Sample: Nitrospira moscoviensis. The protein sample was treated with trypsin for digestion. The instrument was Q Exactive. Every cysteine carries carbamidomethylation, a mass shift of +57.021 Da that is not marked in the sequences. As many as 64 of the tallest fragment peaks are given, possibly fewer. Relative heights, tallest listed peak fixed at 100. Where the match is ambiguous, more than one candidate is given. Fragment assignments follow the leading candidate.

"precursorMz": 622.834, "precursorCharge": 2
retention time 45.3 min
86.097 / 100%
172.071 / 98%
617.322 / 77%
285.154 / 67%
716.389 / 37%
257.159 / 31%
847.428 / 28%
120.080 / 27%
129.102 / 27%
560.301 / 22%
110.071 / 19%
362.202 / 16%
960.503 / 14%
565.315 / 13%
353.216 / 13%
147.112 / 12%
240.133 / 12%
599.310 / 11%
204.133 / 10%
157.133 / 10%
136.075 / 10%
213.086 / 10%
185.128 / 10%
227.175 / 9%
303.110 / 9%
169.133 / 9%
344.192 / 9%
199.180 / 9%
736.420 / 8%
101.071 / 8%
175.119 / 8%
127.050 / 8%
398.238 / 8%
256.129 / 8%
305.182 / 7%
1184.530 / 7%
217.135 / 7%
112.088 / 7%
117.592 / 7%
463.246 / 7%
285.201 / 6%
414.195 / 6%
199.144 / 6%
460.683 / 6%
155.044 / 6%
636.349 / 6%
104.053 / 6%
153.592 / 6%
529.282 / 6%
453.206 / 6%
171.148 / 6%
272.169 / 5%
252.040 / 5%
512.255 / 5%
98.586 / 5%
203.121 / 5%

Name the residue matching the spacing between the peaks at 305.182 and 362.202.
Delta = 57.020; match: glycine (G) (residue mass 57.021).

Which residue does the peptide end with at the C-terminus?
K (lysine).

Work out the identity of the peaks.
147.11 (y1+ +K), 204.13 (y2+ +G), 305.18 (y3+ +T), 362.20 (y4+ +G), 463.25 (y5+ +T), 560.30 (y6+ +P), 617.32 (y7+ +G), 716.39 (y8+ +V), 847.43 (y9+ +M), 172.07 (b2+ +GN), 285.15 (b3+ +I), 398.24 (b4+ +L), 529.28 (b5+ +M), 129.10 (y1-H2O+), 344.19 (y4-H2O+), 599.31 (y7-H2O+), 155.04 (b2-NH3+), 512.26 (b5-NH3+), 257.16 (a3+), 199.18 (internal IL-CO), 227.18 (internal IL), 256.13 (internal GPT), 414.20 (internal PTGTG), 86.10 (imm. L/I), 104.05 (imm. M)

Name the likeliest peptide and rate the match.
GNILMVGPTGTGK
Match probability: 0.99

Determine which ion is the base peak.
The identity of the m/z 86.097 peak is imm. L/I: the immonium ion of leucine or isoleucine.

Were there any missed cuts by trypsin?
No missed cleavages.

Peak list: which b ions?
b2, b3, b4 and b5.